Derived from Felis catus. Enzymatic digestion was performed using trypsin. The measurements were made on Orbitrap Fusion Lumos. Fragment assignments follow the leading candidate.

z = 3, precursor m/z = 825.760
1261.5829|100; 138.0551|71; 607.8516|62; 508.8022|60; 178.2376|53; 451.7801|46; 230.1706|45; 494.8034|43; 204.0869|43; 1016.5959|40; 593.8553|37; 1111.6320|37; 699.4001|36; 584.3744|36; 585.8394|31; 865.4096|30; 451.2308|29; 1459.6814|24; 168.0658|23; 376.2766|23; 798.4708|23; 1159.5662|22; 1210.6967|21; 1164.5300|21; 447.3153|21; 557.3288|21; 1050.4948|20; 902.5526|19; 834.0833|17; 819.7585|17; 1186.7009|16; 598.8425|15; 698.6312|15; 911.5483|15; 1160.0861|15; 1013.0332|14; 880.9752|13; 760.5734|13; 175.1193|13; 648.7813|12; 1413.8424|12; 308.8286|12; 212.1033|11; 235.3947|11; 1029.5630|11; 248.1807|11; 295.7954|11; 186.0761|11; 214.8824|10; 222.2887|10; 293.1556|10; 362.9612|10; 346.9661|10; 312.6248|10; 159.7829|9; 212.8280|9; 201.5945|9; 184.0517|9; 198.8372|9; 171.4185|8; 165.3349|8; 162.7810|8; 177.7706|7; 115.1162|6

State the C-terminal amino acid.
Arginine, symbol R.

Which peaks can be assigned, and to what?
175.1193,y1
230.1706,whole tag
451.2308,y3
451.7801,b3++
508.8022,b4++
557.3288,b5++
598.8425,b6-H2O++
607.8516,b6++
819.7585,precursor-H2O+++
865.4096,y7
902.5526,b3
1013.0332,b14++
1016.5959,b4
1050.4948,y9
1164.5300,y10
1261.5829,y11
1459.6814,y13

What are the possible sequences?
[TMT6plex]-K[TMT6plex]WENPTPNNAGLEDFER
Est. probability: 0.99

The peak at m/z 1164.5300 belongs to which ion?
m/z 1164.5300 = y10; the last 10 residues (NNAGLEDFER), charge 1+.

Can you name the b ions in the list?
b3, b4, b5, b6 and b14.